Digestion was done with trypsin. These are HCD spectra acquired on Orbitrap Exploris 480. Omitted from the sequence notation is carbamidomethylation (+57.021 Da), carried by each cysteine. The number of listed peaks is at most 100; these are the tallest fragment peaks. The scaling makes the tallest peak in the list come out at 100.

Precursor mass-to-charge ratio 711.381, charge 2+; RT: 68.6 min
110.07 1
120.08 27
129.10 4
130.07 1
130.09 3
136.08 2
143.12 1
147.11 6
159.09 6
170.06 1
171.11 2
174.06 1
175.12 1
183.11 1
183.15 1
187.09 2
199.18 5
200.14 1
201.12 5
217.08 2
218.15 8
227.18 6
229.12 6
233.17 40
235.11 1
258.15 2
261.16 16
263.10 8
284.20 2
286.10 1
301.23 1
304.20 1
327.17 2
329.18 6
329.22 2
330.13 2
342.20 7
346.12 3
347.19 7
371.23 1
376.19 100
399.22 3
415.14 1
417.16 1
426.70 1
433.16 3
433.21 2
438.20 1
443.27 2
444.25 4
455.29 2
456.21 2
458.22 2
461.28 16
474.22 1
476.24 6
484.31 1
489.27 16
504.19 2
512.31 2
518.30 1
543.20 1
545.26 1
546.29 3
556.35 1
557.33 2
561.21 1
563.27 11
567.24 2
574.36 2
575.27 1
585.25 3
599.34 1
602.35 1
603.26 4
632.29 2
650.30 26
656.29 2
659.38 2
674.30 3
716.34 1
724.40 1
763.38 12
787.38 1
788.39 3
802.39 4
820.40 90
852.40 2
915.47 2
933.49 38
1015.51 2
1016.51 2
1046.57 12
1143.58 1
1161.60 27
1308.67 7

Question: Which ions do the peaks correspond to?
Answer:
y1 +K: 147.11
y2 +A: 218.15
y3 +E: 347.19
y4 +E: 476.24
y5 +S: 563.27
y6 +S: 650.30
y7 +L: 763.38
y8 +G: 820.40
y9 +I: 933.49
y10 +L: 1046.57
y11 +D: 1161.60
y12 +F: 1308.67
b2 +IF: 261.16
b3 +D: 376.19
b4 +L: 489.27
b5 +I: 602.35
b6 +G: 659.38
y1-H2O: 129.10
y1-NH3: 130.09
y2-H2O: 200.14
y2-NH3: 201.12
y3-H2O: 329.18
y4-H2O: 458.22
y5-H2O: 545.26
y6-H2O: 632.29
y8-H2O: 802.39
y9-H2O: 915.47
y11-H2O: 1143.58
a2: 233.17
a4: 461.28
a5: 574.36
internal IG-CO: 143.12
internal IG: 171.11
internal LI-CO: 199.18
internal SE: 217.08
internal LI: 227.18
internal DL: 229.12
internal FD-CO: 235.11
internal GLS: 258.15
internal FD: 263.10
internal LIG: 284.20
internal EEA: 330.13
internal DLI: 342.20
internal SEE: 346.12
internal IGLS: 371.23
internal DLIG: 399.22
internal SEEA: 417.16
internal SSEE: 433.16
imm F: 120.08

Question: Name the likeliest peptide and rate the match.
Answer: IFDLIGLSSEEAK
Match confidence: confident

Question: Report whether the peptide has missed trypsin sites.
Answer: Missed sites: 0.